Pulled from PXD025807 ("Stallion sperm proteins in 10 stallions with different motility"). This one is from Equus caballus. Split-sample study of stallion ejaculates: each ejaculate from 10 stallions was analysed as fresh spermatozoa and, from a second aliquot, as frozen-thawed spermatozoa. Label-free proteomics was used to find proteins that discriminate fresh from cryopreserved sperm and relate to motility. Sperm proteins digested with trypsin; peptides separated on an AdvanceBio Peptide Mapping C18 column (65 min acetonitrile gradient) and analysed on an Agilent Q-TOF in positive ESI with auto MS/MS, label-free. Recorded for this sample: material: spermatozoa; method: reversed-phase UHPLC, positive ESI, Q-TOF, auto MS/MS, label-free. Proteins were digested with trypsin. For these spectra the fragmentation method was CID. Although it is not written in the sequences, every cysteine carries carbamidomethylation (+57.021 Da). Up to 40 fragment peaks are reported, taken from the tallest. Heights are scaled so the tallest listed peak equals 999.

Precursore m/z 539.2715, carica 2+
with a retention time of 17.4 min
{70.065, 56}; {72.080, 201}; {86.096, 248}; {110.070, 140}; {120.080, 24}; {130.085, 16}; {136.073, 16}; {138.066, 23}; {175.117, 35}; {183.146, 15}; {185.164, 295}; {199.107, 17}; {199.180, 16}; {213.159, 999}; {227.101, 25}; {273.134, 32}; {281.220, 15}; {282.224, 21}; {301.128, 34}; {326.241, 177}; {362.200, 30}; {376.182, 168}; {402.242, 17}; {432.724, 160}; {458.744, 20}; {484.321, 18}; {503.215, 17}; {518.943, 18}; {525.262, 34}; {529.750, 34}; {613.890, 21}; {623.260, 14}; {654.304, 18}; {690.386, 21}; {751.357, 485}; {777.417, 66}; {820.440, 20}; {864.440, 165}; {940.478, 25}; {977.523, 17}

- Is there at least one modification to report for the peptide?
  None to report.

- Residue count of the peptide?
  8 amino acid residues.

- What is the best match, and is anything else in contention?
  HYLFDVQR
Posterior probability: 90%

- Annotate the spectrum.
  72.080,imm V
86.096,imm L/I
110.070,imm H
120.080,imm F
136.073,imm Y
175.117,y1
273.134,a2
301.128,b2
376.182,int. LFD
402.242,y3
777.417,y6
940.478,y7

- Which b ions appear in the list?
  b2.

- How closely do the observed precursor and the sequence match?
  From the calculated m/z, 539.2774, an error of -11.0 ppm follows.

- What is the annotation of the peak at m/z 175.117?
  Assignment for m/z 175.117: y1, i.e. the last residue (R), charge 1+.